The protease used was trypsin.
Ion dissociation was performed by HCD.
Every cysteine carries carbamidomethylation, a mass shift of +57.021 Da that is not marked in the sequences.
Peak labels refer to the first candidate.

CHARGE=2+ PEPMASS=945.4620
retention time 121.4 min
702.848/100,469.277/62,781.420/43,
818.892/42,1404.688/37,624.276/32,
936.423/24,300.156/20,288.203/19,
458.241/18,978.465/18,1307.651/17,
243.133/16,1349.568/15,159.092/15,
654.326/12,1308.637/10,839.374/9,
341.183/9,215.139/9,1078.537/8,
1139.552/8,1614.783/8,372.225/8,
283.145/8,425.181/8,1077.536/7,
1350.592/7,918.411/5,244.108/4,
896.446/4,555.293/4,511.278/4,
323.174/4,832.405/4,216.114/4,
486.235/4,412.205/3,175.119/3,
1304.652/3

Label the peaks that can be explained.
372.23,y3
469.28,y4
781.42,y7
896.45,y8
1139.55,y10
1307.65,y12
654.33,y12^2
1404.69,y13
702.85,y13^2
243.13,b2
300.16,b3
486.24,b4
215.14,a2
458.24,a4
216.11,GW-CO internal
244.11,GW internal
323.17,QPP internal
624.28,PPAGWD internal
159.09,immonium W

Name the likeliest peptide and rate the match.
IEGWPPAGWDPSQPPQK
Confidence in the match: 99%

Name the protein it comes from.
DNA-directed RNA polymerase subunit alpha (rpoA, Q6MJ36, Bdellovibrio bacteriovorus), residues 322 to 338.

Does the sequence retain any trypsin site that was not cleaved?
None present.

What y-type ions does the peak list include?
y3, y4, y7, y8, y10, y12 and y13.

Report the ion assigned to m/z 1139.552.
The peak at m/z 1139.552 is y10: the last 10 residues (GWDPSQPPQK), charge 1+.